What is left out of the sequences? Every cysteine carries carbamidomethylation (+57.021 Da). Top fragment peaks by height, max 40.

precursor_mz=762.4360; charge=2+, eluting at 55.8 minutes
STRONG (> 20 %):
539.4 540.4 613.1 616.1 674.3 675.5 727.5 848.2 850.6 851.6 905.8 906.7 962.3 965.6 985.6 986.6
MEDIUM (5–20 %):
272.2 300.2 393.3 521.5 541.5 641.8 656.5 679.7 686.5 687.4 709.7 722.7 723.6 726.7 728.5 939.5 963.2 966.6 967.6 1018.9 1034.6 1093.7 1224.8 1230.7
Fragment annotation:
539.4 y5
850.6 y8 +PTI
965.6 y9 +D
1093.7 y10 +K
1224.8 y11 +M
613.1 y11++
300.2 b2 +WI
674.3 b5 +MKD
985.6 b8 +PTI
521.5 y5-H2O
656.5 b5-H2O
272.2 a2
540.4 y5 iso1
675.5 b5 iso1
851.6 y8 iso1
966.6 y9 iso1
986.6 b8 iso1
Possible sequences:
1) WIMKDPTIPPVVK	99%
Modifications: none
Formula: C73H118N16O17S
Calculated monoisotopic mass: 1522.8582 Da
Mass error: -0.5 ppm
Bond coverage: 5 of 12
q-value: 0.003
Cleavage: one end was not made by the enzyme

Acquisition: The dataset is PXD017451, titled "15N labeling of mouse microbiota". Stool protein extracted with SDS/urea buffer; day 0 light sample spiked 1:1 into each 15N-labelled sample; in-solution trypsin digestion; LC-MS/MS on LTQ Orbitrap Elite. The sample: organism: Mus musculus gut microbiota; material: stool; treatment: 15N-labelled diet; mixture: labelled sample plus unlabelled day 0 reference. Enzyme: trypsin. Mass spectrometer LTQ Orbitrap Elite, fragmentation CID. MS2 resolution: low (0.5 m/z tolerance).